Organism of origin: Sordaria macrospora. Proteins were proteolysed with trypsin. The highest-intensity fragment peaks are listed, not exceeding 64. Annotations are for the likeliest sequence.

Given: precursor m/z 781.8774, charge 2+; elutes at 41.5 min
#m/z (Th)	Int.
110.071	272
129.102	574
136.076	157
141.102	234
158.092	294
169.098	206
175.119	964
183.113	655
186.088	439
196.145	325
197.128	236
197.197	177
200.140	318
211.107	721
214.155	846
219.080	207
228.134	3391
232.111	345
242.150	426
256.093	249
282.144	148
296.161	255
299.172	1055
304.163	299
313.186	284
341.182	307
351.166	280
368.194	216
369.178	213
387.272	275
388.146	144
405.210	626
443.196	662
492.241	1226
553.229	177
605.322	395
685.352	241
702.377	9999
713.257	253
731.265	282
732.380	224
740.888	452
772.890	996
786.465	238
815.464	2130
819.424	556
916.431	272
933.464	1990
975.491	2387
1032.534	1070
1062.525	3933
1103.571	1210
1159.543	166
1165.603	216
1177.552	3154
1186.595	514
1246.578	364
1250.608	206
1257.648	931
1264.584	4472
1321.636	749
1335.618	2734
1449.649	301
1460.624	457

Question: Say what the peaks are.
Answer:
y1 +R: 175.119
y2 +E: 304.163
y3 +T: 405.210
y4 +S: 492.241
y5 +L: 605.322
y6 +P: 702.377
y7 +L: 815.464
y8 +C[Carbamidomethyl]: 975.491
y9 +S: 1062.525
y10 +D: 1177.552
y11 +S: 1264.584
y12 +A: 1335.618
b2 +LN: 228.134
b3 +A: 299.172
y1-NH3: 158.092
y6-NH3: 685.352
y10-H2O: 1159.543
y11-H2O: 1246.578
b2-NH3: 211.107
b3-NH3: 282.144
b4-H2O: 368.194
b4-NH3: 369.178
b7-NH3: 731.265
a2: 200.140
NA internal: 186.088
NASD internal: 388.146

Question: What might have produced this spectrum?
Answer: LNASDSC[Carbamidomethyl]LPLSTER, probability 99%

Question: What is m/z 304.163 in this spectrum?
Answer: That's y2 at m/z 304.163, in other words the last 2 residues (ER), charge 1+.

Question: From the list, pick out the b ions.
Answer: b2 and b3.

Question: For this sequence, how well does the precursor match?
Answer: Calculated m/z 781.8776 implies an error of -0.2 ppm.

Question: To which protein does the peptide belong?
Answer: K Homology domain-containing protein (SMACR_04885, A0A8S8ZYY1), residues 241 to 254.